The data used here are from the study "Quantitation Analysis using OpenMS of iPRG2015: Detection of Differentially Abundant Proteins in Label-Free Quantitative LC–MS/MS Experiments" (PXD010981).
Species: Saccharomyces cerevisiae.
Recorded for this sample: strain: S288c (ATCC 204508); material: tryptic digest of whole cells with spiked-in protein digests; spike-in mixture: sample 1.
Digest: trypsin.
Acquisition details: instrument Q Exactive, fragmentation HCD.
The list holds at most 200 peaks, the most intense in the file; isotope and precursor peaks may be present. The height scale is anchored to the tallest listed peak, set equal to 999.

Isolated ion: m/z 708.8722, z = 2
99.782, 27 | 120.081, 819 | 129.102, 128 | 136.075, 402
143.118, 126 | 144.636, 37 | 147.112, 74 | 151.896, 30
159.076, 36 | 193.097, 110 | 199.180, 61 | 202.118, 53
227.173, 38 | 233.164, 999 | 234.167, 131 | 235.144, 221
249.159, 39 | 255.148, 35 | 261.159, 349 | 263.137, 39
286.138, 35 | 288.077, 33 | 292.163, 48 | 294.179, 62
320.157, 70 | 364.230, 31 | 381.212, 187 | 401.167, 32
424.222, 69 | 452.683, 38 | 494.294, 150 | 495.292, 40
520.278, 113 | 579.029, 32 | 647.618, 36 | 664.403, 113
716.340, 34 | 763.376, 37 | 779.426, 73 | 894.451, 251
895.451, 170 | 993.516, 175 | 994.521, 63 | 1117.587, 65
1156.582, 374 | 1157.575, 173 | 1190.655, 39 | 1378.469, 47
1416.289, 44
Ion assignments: y1+ (147.11); y2+ (294.18); y3+ (381.21); y4+ (494.29); y6+ (664.40); y7+ (779.43); y8+ (894.45); y9+ (993.52); y10+ (1156.58); b2+ (261.16); b3+ (424.22); y1-H2O+ (129.10); a2+ (233.16); int(IL-CO) (199.18); int(IL) (227.17); int(YV-CO) (235.14); int(YV) (263.14); int(DGI) (286.14); int(DDGI) (401.17); Imm-F (120.08); Imm-Y (136.08); a2+ iso1 (234.17); y8+ iso1 (895.45); y9+ iso1 (994.52); y10+ iso1 (1157.58)
Top hit: FIYVDDGILSFK 99%
Molecular formula: C69H101N13O19; Bond coverage: 9 of 11; Order not shown by the fragments: F1-I2, G7-I8